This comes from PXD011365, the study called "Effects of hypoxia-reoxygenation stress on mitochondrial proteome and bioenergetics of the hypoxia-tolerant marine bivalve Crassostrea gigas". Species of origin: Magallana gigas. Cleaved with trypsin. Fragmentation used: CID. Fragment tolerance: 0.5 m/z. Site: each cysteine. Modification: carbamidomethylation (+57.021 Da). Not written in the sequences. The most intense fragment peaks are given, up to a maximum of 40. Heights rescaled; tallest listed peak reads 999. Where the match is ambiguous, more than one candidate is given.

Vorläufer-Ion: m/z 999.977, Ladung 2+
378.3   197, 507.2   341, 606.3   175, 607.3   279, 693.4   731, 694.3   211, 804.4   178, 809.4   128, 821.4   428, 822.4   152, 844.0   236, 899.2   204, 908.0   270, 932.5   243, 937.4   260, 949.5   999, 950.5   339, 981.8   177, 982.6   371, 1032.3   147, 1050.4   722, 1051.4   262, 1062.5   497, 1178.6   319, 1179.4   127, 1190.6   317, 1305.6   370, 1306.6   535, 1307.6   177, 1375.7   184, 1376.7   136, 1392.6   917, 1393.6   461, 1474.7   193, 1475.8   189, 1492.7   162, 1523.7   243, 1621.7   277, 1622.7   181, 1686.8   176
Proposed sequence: ALQYMSDQIQQSVESSGK
Posterior probability: 0.99
Modified residues: none | Elemental formula: C83H135N23O32S | Theoretical neutral mass: 1997.9364 Da | Matched intensity: 88% | Cleavages seen: 13 of 17 | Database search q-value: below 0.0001 | Measured neutral mass: 1997.939 Da | Stretches of unproven order: A1-L2, S15-K18
Peak labels:
378.3: y4
507.2: y5
606.3: y6
607.3: b5
693.4: y7
694.3: b6
804.4: y8-NH3
809.4: b7
821.4: y8
822.4: y8 iso1
844.0: y15^2
908.0: y16^2
932.5: y9-NH3
937.4: b8
949.5: y9
950.5: y9 iso1
1050.4: b9
1051.4: b9 iso1
1062.5: y10
1178.6: b10
1179.4: b10 iso1
1190.6: y11
1305.6: y12
1306.6: b11
1307.6: b11 iso1
1375.7: b12-H2O or y13-NH3
1392.6: y13
1474.7: b13-H2O
1475.8: b13-H2O iso1
1492.7: b13
1523.7: y14
1621.7: b14
1622.7: b14 iso1
1686.8: y15